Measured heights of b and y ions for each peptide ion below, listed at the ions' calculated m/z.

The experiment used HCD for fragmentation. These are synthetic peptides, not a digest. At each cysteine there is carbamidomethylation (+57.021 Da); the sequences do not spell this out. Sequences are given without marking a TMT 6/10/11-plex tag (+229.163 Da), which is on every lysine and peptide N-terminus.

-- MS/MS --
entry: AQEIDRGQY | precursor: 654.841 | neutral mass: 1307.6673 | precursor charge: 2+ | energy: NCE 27
mz|RelativeIntensity (%)|label
182.081|10|y1
301.207|45|b1
310.140|4|y2
367.161|4|y3
429.266|24|b2
471.764|71|b6^2+
500.275|19|b7^2+
523.262|97|y4
558.308|62|b3
564.304|66|b8^2+
671.393|44|b4
751.373|38|y6
786.419|100|b5
880.416|15|y7
1008.474|30|y8

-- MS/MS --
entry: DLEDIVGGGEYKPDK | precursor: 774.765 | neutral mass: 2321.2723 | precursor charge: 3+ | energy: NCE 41
mz|RelativeIntensity (%)|label
345.197|42|b1
376.276|57|y1
458.281|12|b2
473.310|5|y4^2+
491.303|5|y2
554.842|8|y5^2+
587.324|18|b3
588.355|57|y3
619.363|2|y6^2+
647.874|3|y7^2+
676.385|3|y8^2+
702.351|100|b4
704.895|7|y9^2+
754.430|6|y10^2+
810.972|7|y11^2+
815.435|28|b5
867.969|5|b12^2+
868.485|5|y12^2+
914.503|15|b6
916.496|2|b13^2+
945.613|4|y4
971.525|7|b7
974.009|4|b14^2+
989.549|1|y14^2+
1028.546|3|b8
1085.568|5|b9
1108.677|3|y5
1214.610|8|b10
1294.741|1|y7
1377.674|3|b11
1408.784|6|y9
1507.852|2|y10

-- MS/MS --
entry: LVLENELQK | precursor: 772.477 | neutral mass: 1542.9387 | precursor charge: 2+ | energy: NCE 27
mz|RelativeIntensity (%)|label
343.254|100|b1
376.276|63|y1
442.323|98|b2
504.334|40|y2
555.407|40|b3
601.353|1|y8^2+
617.418|35|y3
684.449|41|b4
746.461|15|y4
798.492|13|b5
860.504|31|y5
927.535|22|b6
989.547|22|y6
1040.619|11|b7
1102.631|30|y7
1168.677|12|b8
1201.699|25|y8